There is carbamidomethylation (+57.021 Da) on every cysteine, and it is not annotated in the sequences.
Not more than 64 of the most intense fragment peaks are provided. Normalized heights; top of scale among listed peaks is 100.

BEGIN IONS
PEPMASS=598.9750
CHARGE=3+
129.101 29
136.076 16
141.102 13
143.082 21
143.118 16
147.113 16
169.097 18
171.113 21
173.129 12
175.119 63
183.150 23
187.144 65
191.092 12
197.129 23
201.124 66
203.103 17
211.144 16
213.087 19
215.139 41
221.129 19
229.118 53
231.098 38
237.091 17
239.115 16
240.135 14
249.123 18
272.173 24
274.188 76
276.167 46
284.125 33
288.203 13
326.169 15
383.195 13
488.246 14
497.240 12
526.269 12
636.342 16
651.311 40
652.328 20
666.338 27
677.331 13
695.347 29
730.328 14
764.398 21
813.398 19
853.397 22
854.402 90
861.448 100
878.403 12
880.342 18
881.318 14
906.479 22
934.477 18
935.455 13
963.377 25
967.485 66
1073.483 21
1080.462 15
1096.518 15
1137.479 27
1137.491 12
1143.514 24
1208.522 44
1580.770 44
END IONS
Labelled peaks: 175.119 [y1]; 651.311 [y5]; 764.398 [y6]; 861.448 [y7]; 695.347 [b7]; 934.477 [b10]; 677.331 [b7-H2O]; 906.479 [a10]
Rank 1: GGRPEPTPAAPLFEAER, high, 90%
Modified residues: none
Chemical formula: C79H123N23O25
Monoisotopic mass: 1793.9060 Da
Explained intensity: 18%
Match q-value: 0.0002
Protein: Cytoskeletal protein RodZ (SRIMR7_10455, A0ABY3YX31)
Residues: 87-103
Taxon: Streptomyces rimosus
Observed mass: 1793.903 Da

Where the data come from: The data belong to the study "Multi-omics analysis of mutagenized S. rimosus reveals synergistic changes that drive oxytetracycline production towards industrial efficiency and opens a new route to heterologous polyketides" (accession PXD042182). Sampled organism(s): Streptomyces rimosus subsp. rimosus. Recorded for this sample: material: cells. Digestion was done with trypsin. Mass spectrometer used: Q Exactive HF. Processing: isotope clusters collapsed and converted to charge 1; other peaks left as measured.